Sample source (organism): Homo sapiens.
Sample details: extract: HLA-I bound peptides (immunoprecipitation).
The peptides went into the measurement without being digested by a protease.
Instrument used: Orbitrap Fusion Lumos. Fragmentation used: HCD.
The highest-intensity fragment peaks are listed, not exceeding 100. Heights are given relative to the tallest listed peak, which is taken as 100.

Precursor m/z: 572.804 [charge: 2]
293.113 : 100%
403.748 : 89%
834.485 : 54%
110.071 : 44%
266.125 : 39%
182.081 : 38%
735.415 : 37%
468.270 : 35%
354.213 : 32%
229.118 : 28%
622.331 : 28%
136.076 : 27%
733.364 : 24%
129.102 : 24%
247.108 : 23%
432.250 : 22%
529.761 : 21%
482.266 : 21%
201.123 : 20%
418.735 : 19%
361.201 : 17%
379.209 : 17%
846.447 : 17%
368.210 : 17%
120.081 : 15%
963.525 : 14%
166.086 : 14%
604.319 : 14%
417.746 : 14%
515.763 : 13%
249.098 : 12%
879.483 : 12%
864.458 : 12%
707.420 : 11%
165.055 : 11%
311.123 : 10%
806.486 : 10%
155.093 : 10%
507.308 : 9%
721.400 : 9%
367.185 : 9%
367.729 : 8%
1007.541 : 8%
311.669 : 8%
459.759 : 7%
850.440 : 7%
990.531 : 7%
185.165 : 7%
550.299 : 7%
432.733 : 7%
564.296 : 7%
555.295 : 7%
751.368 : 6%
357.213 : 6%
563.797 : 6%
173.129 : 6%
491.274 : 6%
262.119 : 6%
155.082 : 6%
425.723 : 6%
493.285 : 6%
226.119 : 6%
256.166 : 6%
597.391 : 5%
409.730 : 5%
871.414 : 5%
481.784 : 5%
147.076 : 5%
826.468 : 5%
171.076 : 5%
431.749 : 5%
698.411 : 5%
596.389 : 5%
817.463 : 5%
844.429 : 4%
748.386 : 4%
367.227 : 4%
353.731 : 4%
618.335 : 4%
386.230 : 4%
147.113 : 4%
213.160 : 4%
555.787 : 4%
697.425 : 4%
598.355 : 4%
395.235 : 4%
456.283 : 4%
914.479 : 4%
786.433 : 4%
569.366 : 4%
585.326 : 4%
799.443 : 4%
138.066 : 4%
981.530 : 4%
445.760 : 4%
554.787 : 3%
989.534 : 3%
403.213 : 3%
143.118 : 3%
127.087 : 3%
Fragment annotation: 110.071 H immonium, 136.076 Y immonium, 182.081 y1, 185.165 internal-IV-CO, 201.123 internal-DI-CO, 213.160 internal-IV, 229.118 internal-DI, 249.098 b2-NH3, 266.125 b2, 293.113 y2-H2O, 311.123 y2, 311.669 b5^2, 357.213 internal-LKD, 361.201 b3-H2O, 368.210 b6^2, 379.209 b3, 417.746 b7^2, 456.283 internal-KDIV, 482.266 b8^2, 507.308 b4, 563.797 precursor-H2O^2, 564.296 precursor-H2O^2 M+1, 604.319 b5-H2O, 622.331 b5, 707.420 a6, 735.415 b6, 748.386 y6-H2O, 806.486 a7, 817.463 b7-NH3, 834.485 b7, 879.483 y7, 963.525 b8, 989.534 y8-H2O, 1007.541 y8
First choice: HQLKDIVEY
Estimated confidence: secure
Calculated mass: 1143.5924 Da
Intensity explained: 51%
Protein: Cytoplasmic FMR1-interacting protein 1 (CYFIP1, Q7L576)
Precursor neutral mass: 1143.593 Da
Order not fixed by the main ion series: none